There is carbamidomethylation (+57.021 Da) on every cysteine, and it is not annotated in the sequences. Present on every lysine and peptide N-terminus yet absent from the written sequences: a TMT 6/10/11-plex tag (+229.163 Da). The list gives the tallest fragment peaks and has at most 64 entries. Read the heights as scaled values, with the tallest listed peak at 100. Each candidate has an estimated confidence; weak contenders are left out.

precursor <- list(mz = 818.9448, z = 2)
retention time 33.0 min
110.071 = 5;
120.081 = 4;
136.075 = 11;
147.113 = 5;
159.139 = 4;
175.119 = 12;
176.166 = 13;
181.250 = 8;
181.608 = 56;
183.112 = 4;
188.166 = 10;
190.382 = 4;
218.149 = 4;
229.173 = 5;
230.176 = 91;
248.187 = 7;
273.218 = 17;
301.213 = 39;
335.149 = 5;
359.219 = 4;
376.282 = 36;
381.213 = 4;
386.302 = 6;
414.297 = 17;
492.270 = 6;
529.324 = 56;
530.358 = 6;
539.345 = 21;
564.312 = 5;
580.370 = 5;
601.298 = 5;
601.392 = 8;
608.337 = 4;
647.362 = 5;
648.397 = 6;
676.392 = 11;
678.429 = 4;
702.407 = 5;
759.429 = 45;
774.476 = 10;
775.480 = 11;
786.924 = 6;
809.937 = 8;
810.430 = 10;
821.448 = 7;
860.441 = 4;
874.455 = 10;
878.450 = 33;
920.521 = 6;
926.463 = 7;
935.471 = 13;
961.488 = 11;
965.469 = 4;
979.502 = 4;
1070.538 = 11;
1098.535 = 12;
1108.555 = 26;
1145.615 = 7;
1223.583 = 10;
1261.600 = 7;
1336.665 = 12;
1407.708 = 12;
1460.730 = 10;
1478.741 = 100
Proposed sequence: AIDFSDGYYK, probability 0.99
Elemental formula: C71[13C]8H115N13[15N]2O22; Calculated monoisotopic mass: 1635.8550 Da; Backbone bonds with an ion: 9 of 9; Protein: Glutamine-binding periplasmic protein (glnH, P0AEQ5); Species: Escherichia coli; Stretches of unproven order: none
Peak annotations:
376.282	y1
539.345	y2
702.407	y3
759.429	y4
874.455	y5
961.488	y6
1108.555	y7
1223.583	y8
1336.665	y9
301.213	b1
414.297	b2
529.324	b3
676.392	b4
878.450	b6
935.471	b7
1098.535	b8
1261.600	b9
860.441	b6-H2O
273.218	a1
386.302	a2
648.397	a4
1070.538	a8
809.937	precursor-H2O++
810.430	precursor-NH3++
120.081	imm. F
136.075	imm. Y

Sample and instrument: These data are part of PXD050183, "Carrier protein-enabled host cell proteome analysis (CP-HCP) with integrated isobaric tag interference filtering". Sample: Escherichia coli. Sample conditions: strain: DH5-alpha; material: cell lysate digest; medium: LB broth. Proteolysis: trypsin. MS2 spectra: HCD, acquired on Orbitrap Fusion.